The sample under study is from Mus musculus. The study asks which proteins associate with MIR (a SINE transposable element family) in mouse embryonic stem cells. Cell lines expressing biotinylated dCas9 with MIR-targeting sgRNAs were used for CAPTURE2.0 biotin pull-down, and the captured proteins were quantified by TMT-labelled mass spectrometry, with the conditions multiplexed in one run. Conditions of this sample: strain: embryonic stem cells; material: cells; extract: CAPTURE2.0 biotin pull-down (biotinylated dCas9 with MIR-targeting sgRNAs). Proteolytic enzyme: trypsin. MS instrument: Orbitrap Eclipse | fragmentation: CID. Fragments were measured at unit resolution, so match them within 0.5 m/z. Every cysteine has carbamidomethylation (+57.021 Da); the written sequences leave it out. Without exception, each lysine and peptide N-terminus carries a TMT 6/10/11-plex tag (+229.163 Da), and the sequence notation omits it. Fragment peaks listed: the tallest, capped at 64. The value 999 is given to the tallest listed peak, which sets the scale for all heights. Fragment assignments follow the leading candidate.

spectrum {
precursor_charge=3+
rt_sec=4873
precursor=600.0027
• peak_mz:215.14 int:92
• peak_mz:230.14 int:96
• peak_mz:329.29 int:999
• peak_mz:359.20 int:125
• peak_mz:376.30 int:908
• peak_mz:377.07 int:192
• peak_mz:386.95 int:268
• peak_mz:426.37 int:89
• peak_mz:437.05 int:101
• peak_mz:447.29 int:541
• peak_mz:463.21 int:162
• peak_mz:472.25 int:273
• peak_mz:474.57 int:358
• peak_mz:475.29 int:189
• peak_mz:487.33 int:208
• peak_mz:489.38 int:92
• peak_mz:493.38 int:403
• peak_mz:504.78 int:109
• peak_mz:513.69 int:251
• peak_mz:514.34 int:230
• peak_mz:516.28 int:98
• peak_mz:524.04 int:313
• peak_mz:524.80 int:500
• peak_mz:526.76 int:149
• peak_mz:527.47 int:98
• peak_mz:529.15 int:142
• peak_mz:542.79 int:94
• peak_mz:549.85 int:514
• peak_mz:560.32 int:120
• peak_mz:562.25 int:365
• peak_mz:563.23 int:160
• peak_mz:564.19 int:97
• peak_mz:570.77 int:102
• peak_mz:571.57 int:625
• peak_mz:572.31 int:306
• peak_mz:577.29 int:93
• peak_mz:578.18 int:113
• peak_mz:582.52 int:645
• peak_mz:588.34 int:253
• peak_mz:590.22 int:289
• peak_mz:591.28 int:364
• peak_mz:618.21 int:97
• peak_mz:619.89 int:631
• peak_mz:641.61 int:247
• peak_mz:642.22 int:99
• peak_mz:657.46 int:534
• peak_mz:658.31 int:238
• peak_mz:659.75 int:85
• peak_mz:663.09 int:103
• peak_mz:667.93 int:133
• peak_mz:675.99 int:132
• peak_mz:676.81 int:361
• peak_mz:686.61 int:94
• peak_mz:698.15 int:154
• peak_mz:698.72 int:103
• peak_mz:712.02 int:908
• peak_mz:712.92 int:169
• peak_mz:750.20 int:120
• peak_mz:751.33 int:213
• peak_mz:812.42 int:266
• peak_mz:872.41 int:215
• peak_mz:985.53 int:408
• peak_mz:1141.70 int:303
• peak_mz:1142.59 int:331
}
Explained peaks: y1 +K 376.30; y2 +A 447.29; y3 +L 560.32; y4 +P 657.46; y4++ 329.29; y5++ +D 386.95; y8++ +CFT 591.28; b3 +FLQ 618.21; b5++ +CF 463.21; b6++ +T 513.69; b7 +D 1141.70; b7++ 571.57; b8++ +P 619.89; b9++ +L 676.81; y1-NH3 359.20; b2-H2O 472.25; b6-H2O++ 504.78; b7-H2O++ 562.25; y4 iso1 658.31
Likeliest peptide: FLQCFTDPLAK (0.99)
Formula: C78[13C]8H134N16[15N]2O21S
Theoretical neutral mass: 1796.9901 Da
Error: -2.1 ppm
Bonds covered: 7 of 10
Source protein: DNA replication licensing factor MCM4 (Mcm4, P49717)
Protein positions: 168-178
Residues whose order the peaks leave open: F1-Q3, C4-F5